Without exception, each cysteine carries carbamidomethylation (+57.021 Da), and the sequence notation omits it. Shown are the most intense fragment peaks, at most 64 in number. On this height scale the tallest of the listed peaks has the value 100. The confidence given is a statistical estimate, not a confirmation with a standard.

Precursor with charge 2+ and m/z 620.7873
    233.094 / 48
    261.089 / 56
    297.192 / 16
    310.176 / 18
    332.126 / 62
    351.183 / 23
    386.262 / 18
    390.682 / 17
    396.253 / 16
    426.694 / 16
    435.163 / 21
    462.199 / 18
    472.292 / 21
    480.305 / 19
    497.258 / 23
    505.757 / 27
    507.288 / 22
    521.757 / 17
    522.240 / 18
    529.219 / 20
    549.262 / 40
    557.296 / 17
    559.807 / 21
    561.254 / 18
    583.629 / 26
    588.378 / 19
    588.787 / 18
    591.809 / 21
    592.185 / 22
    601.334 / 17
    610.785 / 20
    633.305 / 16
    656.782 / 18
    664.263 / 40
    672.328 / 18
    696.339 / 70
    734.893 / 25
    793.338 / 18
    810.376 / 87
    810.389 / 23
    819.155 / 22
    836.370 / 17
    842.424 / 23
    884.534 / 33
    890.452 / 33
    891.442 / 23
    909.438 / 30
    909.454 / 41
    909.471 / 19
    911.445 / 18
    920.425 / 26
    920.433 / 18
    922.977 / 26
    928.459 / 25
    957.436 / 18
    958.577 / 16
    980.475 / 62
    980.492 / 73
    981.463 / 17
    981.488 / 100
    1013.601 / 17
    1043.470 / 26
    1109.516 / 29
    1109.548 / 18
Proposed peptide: MEAVNFAEMAK
Match probability: 99%
Modifications: none
Theoretical neutral mass: 1239.5628 Da
Precursor error: -2.2 ppm
Share of listed intensity explained: 32%
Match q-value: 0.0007
Protein's organism: Candidatus Lokiarchaeum
Observed mass: 1239.560 Da
Peak assignments: 549.262 is y5, 696.339 is y6, 810.376 is y7, 909.454 is y8, 980.492 is y9, 1109.516 is y10, 261.089 is b2, 332.126 is b3, 793.338 is y7-NH3, 891.442 is y8-H2O, 233.094 is a2, 462.199 is NFAE internal

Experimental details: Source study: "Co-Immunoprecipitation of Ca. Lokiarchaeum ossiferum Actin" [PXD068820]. Species of origin: Candidatus Lokiarchaeum ossiferum. Digestion protease: trypsin. Instrument: timsTOF HT.